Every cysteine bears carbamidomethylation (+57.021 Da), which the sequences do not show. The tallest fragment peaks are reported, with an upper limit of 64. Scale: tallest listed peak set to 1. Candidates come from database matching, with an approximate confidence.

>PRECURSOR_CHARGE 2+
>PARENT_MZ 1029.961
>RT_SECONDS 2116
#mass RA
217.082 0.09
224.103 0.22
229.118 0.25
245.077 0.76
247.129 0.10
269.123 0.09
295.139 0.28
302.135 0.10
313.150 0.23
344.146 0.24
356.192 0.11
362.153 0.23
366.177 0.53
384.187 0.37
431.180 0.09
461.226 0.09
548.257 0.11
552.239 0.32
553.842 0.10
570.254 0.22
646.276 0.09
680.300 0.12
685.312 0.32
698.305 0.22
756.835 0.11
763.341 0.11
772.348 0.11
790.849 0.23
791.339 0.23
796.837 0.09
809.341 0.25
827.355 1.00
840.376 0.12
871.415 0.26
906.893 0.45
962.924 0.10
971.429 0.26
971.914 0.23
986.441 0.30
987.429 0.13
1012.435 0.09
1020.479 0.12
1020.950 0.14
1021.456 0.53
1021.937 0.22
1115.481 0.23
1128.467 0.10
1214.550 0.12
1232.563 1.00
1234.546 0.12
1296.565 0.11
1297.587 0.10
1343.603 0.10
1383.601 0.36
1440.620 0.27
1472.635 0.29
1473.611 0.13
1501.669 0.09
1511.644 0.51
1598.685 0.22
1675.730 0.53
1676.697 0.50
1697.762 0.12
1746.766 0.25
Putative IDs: {"GPSAAGEQEPDKESGASVDEV": "99%"}
Matched intensity: 77% | From protein: Methionine aminopeptidase 2 (METAP2, P50579) | Position in protein: 47-67 | Protein's organism: Homo sapiens | Observed mass: 2057.907 Da | Residues whose order the peaks leave open: G1-A4, G6-E7, P10-D11, K12-E13
Assigned peaks:
int. ES 217.08
b3-H2O 224.10
y2-H2O 229.12
int. DE 245.08
y2 247.13
b4-H2O 295.14
int. SVD 302.14
b4 313.15
y3-H2O 344.15
a5 356.19
y3 362.15
b5-H2O 366.18
b5 384.19
int. SVDE 431.18
y4 461.23
y5 548.26
b7-H2O 552.24
b7 570.25
b8-H2O 680.30
b8 698.31
y8 763.34
b17-H2O 2+ 790.85
b17-NH3 2+ 791.34
b9-H2O 809.34
b9 827.36
b18-H2O 2+ 840.38
b19 2+ 906.89
b20 2+ 971.43
y10 1020.48
precursor-H2O 2+ 1020.95
precursor-NH3 2+ 1021.46
y12-H2O 1214.55
y12 1232.56
b13 1296.57
y13-H2O 1343.60
b14 1383.60
b15 1440.62
y14-NH3 1472.64
b16 1511.64
b17 1598.69
y16 1675.73
b18 1697.76
y17 1746.77

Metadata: Sampled organism(s): Homo sapiens. Experimental condition: material: peripheral blood mononuclear cell nuclear extract; treatment: none (nuclear proteome); extract: nuclear extract, FASP digest; method: label-free, SAX fractionation; fraction: SAX pH 3. Fragmentation used: HCD.